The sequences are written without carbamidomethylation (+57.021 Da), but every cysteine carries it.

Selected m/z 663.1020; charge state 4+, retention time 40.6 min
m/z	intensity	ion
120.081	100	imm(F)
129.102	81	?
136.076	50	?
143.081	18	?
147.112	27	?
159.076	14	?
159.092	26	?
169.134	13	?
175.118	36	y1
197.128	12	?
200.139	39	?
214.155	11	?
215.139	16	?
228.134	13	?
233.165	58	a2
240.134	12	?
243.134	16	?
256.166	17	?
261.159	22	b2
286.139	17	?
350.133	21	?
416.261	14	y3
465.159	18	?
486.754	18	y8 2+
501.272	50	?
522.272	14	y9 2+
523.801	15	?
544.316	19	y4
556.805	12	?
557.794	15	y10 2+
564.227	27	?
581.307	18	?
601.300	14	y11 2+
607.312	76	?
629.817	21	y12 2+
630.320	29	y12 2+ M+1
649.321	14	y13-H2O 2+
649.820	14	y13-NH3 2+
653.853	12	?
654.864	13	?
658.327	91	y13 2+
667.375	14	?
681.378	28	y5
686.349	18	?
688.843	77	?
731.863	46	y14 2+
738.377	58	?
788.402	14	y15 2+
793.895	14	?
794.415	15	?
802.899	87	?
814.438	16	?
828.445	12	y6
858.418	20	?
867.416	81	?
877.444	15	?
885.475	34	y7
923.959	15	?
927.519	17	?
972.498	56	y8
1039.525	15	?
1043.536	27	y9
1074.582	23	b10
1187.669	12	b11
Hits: {"FLKGQKDVSALFGGSAASGFHQQLR": "secure"}
PTMs: none
Monoisotopic mass: 2648.3823 Da
Bond coverage: 15 of 24
Protein match: Histone acetyltransferase KAT6A (KAT6A, Q92794)
Residues: 124-148
Protein's organism: Homo sapiens
Neutral mass: 2648.379 Da
Order taken from the database: F1-L2, K3-A10, Q23-L24

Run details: Sample from Homo sapiens. Proteolysis was carried out with trypsin. The measurements used Orbitrap Exploris 480 as the mass spectrometer and HCD for fragmentation.